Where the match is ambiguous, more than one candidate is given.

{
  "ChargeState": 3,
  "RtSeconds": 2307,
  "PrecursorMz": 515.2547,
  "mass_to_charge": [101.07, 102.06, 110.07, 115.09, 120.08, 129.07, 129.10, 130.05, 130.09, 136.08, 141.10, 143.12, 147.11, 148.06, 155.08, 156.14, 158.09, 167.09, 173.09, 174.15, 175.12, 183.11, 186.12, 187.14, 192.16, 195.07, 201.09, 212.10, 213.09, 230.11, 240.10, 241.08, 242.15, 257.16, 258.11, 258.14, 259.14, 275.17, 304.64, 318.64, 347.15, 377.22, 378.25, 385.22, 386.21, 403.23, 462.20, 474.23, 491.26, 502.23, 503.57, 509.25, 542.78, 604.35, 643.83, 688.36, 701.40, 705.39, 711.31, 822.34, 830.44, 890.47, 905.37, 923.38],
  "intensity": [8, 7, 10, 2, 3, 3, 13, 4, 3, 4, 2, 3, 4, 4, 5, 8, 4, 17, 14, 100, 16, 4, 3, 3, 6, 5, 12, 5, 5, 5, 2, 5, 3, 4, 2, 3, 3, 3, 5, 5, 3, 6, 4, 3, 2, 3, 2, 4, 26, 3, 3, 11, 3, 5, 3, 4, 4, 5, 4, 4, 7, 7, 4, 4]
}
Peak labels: y_1 175.12, y_3 377.22, y_4 491.26, y_5 604.35, y_6 705.39, y_8 890.47, y_9++ 542.78, y_11++ 643.83, b_2 258.11, b_6 711.31, y_1-NH3 158.09, y_2-NH3 259.14, y_4-NH3 474.23, y_6-NH3 688.36, b_2-H2O 240.10, b_2-NH3 241.08, b_5-H2O++ 318.64, b_6-H2O++ 347.15, b_7-NH3 822.34, b_8-NH3 923.38, a_1 101.07, a_2 230.11, p-H2O+++ 509.25, imm(E) 102.06, imm(H) 110.07
Shortlist:
* QETTH(+57.02)GQTINTTR (0.90)
Modified residues: carbamidomethylation on H5
Explained intensity: 36%
From protein: Filaggrin-2 (FLG2, Q5D862)
Organism: Homo sapiens
Neutral mass: 1542.742 Da

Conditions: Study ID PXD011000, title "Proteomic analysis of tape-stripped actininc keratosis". The sample is from Homo sapiens. Sample details: material: skin stratum corneum (tape strip); clinical group: actinic keratosis lesion. The sample was digested using trypsin. Fragment spectra were generated by HCD and measured on Q Exactive.